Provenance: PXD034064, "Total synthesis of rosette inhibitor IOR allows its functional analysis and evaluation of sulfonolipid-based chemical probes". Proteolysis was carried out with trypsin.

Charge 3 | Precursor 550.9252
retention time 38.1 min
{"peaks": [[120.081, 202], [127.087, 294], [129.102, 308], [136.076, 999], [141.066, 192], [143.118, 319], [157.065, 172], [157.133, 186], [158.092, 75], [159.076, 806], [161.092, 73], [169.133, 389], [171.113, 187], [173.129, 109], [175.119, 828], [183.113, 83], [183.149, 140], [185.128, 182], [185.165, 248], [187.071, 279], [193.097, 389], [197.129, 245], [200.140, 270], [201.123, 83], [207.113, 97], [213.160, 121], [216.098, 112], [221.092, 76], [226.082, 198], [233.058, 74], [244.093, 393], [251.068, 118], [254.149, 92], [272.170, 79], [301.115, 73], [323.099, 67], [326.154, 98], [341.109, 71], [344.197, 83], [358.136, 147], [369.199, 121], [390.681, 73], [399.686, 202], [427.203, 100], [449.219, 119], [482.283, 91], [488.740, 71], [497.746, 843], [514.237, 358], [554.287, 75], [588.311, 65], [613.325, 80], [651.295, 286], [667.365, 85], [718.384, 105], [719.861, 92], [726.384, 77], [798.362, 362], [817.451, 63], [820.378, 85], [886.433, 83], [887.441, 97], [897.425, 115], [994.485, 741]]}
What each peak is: 175.119 y1; 427.203 y3; 514.237 y4; 651.295 y5; 326.154 y5²⁺; 798.362 y6; 399.686 y6²⁺; 897.425 y7; 449.219 y7²⁺; 994.485 y8; 497.746 y8²⁺; 554.287 y9²⁺; 187.071 b2; 301.115 b3; 158.092 y1-NH3; 390.681 y6-H2O²⁺; 488.740 y8-H2O²⁺; 159.076 a2; 169.133 internal-PV-CO; 197.129 internal-PV; 216.098 internal-NE-CO; 226.082 internal-NE-H2O; 244.093 internal-NE; 344.197 internal-PVF; 358.136 internal-NEN; 120.081 imm. F
Best hit: DANENIPVFHSHDR (confidence 0.99)
Modified residues: none | Elemental formula: C70H103N23O24 | Calculated mass: 1649.7546 Da | Matched intensity: 54% | Cleavages seen: 10 of 13 | Taxon: Salpingoeca rosetta | Neutral mass: 1649.754 Da